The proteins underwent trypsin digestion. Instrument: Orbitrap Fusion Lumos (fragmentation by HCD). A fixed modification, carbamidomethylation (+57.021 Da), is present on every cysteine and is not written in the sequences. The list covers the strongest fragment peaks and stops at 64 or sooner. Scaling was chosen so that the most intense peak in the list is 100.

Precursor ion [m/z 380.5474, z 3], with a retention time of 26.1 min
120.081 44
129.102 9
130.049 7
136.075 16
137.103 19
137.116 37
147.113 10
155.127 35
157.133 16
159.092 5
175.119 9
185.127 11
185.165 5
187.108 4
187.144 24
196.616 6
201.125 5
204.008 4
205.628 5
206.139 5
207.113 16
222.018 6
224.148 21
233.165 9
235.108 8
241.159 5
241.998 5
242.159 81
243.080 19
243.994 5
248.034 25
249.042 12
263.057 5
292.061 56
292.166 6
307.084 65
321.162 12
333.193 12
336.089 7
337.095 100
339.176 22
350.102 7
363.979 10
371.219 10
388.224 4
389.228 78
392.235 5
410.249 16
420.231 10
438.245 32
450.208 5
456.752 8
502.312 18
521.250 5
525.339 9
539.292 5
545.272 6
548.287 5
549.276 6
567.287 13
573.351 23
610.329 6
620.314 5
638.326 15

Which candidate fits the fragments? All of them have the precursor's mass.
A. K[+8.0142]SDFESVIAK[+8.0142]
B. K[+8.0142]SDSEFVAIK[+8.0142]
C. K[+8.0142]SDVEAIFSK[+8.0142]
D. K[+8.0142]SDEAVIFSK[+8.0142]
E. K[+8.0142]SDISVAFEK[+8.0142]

C - K[+8.0142]SDVEAIFSK[+8.0142].

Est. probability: 0.99
Ions assigned: 120.081 F immonium, 137.116 y1-H2O+, 155.127 y1+, 157.133 internal-AI-CO, 185.127 internal-AI, 206.139 b2-H2O+, 207.113 internal-FS-CO, 224.148 b2+, 235.108 internal-FS, 242.159 y2+, 321.162 b3-H2O+, 339.176 b3+, 371.219 y3-H2O+, 389.228 y3+, 410.249 a4+, 420.231 b4-H2O+, 438.245 b4+, 502.312 y4+, 539.292 a5+, 549.276 b5-H2O+, 567.287 b5+, 573.351 y5+, 610.329 a6+, 620.314 b6-H2O+, 638.326 b6+